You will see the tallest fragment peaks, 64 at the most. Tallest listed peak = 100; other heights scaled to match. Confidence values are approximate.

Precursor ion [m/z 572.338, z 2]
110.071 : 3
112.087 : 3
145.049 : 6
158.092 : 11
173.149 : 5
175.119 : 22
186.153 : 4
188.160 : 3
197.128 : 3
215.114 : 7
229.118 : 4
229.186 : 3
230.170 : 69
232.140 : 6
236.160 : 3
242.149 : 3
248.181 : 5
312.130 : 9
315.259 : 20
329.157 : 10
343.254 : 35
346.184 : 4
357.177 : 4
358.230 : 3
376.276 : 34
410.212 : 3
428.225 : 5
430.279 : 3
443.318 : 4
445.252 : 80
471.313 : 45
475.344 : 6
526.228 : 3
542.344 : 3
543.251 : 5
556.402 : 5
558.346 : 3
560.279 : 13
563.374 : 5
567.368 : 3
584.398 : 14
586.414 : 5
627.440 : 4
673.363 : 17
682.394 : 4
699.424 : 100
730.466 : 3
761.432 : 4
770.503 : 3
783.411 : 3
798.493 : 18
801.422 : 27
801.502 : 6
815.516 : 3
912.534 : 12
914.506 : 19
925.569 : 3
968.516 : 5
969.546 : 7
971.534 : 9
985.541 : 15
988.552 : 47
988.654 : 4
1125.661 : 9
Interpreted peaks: 175.119 is y1 +R; 232.140 is y2 +G; 346.184 is y3 +N; 445.252 is y4 +V; 560.279 is y5 +D; 673.363 is y6 +I; 801.422 is y7 +Q; 343.254 is b1 +(+229.16)-L; 471.313 is b2 +Q; 584.398 is b3 +I; 699.424 is b4 +D; 798.493 is b5 +V; 912.534 is b6 +N; 158.092 is y1-NH3; 215.114 is y2-NH3; 329.157 is y3-NH3; 428.225 is y4-NH3; 543.251 is y5-NH3; 783.411 is y7-H2O; 567.368 is b3-NH3; 682.394 is b4-NH3; 315.259 is a1; 443.318 is a2; 556.402 is a3; 229.118 is internal ID; 242.149 is internal QI; 357.177 is internal QID; 112.087 is Imm-R-NH3; 230.170 is cleaved tag
Leading candidate: (+229.16)-LQIDVNGR (secure, 99%)
PTMs: a TMT 6/10/11-plex tag on the N-terminus
Calculated mass: 1142.6611 Da
Bond coverage: 7 of 7
Stretches of unproven order: none

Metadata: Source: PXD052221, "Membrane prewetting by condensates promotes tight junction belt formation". Species sampled: Canis lupus familiaris. Conditions of this sample: strain: MDCK-II. Digestion protease: trypsin. Mass spectrometer: Orbitrap Fusion Lumos.